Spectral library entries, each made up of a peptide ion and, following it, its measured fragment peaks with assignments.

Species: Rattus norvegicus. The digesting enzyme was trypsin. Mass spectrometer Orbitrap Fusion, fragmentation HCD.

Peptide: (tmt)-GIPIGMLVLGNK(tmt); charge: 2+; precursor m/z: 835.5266
120.081:19.13,
136.075:10.99,
141.102:4.25,
158.092:3.42,
171.076:3.58,
173.150:3.76,
175.119:10.61,
176.159:5.11,
181.598:14.15,
183.149:14.40,
185.092:5.17,
186.153:6.98,
188.159:8.69,
197.128:4.53,
199.107:3.21,
201.123:3.01,
211.144:6.30,
212.103:4.08,
213.087:4.42,
226.118:6.48,
230.170:100.00 intact tag,
230.176:5.40,
247.177:3.35,
248.180:85.69,
253.093:2.97,
259.196:8.58 a1,
268.165:14.05 int. PIG,
287.191:52.49 b1,
301.207:3.44,
302.154:5.05 int. IGM,
303.133:8.08,
315.259:4.83,
331.254:3.17,
343.254:6.46,
365.239:11.86,
371.211:5.18,
372.281:44.95 a2,
376.276:23.49 y1,
399.206:8.45 int. PIGM,
400.275:39.82 b2,
402.202:7.23,
443.280:4.33,
453.339:4.44,
473.327:2.79,
490.319:4.85 y2,
497.327:3.17 b3,
512.289:6.03 int. PIGML,
518.294:3.19,
547.339:16.52 y3,
552.292:2.96,
611.357:2.84 int. PIGMLV,
611.415:2.96,
624.700:2.84,
645.266:2.77,
657.374:3.95,
660.423:11.70 y4,
667.432:6.64 b5,
759.491:5.96 y5,
798.473:6.34 b6,
799.478:6.90,
912.560:3.55,
1010.622:2.88 b8,
1061.638:3.14,
1271.769:6.70
Match probability: 99%

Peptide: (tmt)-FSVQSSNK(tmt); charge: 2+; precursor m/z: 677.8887
120.081:2.51 immonium F,
136.076:1.84,
151.854:2.44,
151.872:4.30,
151.883:2.02,
159.113:1.91,
166.086:2.17,
173.149:4.95,
175.119:3.52,
175.156:2.22,
176.160:3.68,
186.153:5.80,
188.159:7.53,
228.134:1.64 int. VQ,
229.167:2.03,
230.170:100.00 intact tag,
230.176:5.18,
248.180:6.81,
313.244:1.72,
330.270:2.06,
349.244:16.48 a1,
376.276:16.05 y1,
377.239:21.19 b1,
387.720:1.70 y5-H2O²⁺,
429.265:2.51,
436.276:7.52 a2,
446.261:4.78 y6²⁺,
464.271:31.52 b2,
473.293:2.73 y2-NH3,
490.319:7.28 y2,
535.344:10.03 a3,
545.329:3.83 b3-H2O,
563.339:16.71 b3,
577.351:10.74 y3,
580.366:3.71,
621.291:1.61,
645.872:5.26,
663.404:4.91 a4,
664.383:14.83 y4,
668.885:2.08 parent-H2O²⁺,
669.376:3.08 parent-NH3²⁺,
691.397:18.10 b4,
750.434:3.32 a5,
760.418:2.94 b5-H2O,
774.428:1.80 y5-H2O,
775.415:6.66 y5-NH3,
778.429:7.57 b5,
792.441:10.91 y5,
847.449:3.20 b6-H2O,
865.462:2.71 b6,
891.508:5.48 y6,
961.512:1.67,
978.541:10.05 y7,
979.504:3.12 b7,
980.488:6.31,
997.514:7.21,
1125.607:4.53,
1132.612:1.96,
1133.615:1.99,
1136.618:1.57,
1179.627:4.66,
1182.631:3.70,
1196.646:12.26,
1199.654:13.82
Match probability: 99%

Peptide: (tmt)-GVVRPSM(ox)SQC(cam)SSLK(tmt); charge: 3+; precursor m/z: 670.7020
181.599:5.83,
188.159:3.99,
218.150:4.12,
221.160:4.09,
230.162:3.85,
230.170:57.13 intact tag,
239.151:3.65,
248.181:12.83,
273.212:3.65,
287.192:5.20 b1,
307.221:9.38,
358.266:9.39 a2,
376.276:29.79 y1,
378.259:5.26,
386.261:14.17 b2,
391.267:6.30,
399.264:20.84,
413.261:4.65 b6²⁺,
457.334:10.75 a3,
471.290:7.78,
484.300:3.57,
485.329:14.53 b3,
489.361:13.45 y2,
502.356:7.11,
528.371:5.60,
548.326:4.70,
576.391:13.31 y3,
599.409:4.16,
616.385:5.50,
616.885:15.36,
624.403:25.56 b4-NH3,
628.341:6.23,
629.876:6.35,
634.693:5.14,
638.389:16.33,
638.857:3.92,
639.367:5.13,
642.341:5.93,
643.364:6.08,
649.036:9.06,
649.369:100.00 parent-CH4SO³⁺,
663.424:18.59 y4,
715.374:6.40,
720.370:3.76,
729.372:13.26,
794.921:7.54,
808.488:5.24 b6-NH3,
823.455:10.11 y5,
858.966:6.58,
885.971:7.94,
887.479:7.21,
894.486:15.20,
894.986:29.69,
896.489:34.38,
951.513:7.91 y6,
1038.552:4.20 y7,
1095.569:8.03,
1118.634:3.52,
1305.666:5.81 y10-CH4SO,
1342.711:3.48,
1429.746:3.51,
1542.836:4.80,
1635.855:4.11,
1637.850:3.99
Match probability: 99%